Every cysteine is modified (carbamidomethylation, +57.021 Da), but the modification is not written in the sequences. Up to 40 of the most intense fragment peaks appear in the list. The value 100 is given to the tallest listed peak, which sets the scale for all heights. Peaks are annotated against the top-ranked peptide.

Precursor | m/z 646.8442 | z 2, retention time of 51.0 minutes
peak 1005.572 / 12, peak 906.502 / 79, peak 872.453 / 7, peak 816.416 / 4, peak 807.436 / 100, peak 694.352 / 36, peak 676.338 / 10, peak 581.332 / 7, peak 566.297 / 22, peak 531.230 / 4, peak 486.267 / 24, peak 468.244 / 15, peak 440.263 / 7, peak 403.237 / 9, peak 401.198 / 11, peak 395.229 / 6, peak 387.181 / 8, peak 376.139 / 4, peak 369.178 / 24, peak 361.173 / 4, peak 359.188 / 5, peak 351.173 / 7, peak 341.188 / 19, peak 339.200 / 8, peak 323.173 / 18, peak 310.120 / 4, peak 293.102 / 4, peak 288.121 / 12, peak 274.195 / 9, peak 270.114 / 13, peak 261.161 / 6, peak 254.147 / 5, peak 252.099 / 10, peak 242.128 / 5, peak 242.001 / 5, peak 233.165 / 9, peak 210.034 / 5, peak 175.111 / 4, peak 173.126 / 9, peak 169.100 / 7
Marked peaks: 270.11 (b3-H2O) | 288.12 (b3) | 369.18 (b4-H2O) | 387.18 (b4) | 403.24 (y3) | 468.24 (b5-H2O) | 566.30 (y4) | 581.33 (b6-H2O) | 676.34 (y5-H2O) | 694.35 (y5) | 807.44 (y6) | 872.45 (b8-H2O) | 906.50 (y7) | 1005.57 (y8)
Call: EGTVVLQYEVR
Confidence: very high
Not ruled out: none
Calculated mass: 1291.6772 Da; Precursor mass error: -2.6 ppm; Intensity explained: 63%; Cleavages seen: 6 of 10; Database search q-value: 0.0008; Observed mass: 1291.674 Da

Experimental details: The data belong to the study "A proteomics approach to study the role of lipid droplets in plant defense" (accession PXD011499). organism=Arabidopsis thaliana. Sample details: material: leaf lipid droplets. Proteins were proteolysed with trypsin. Instrument: TripleTOF 5600.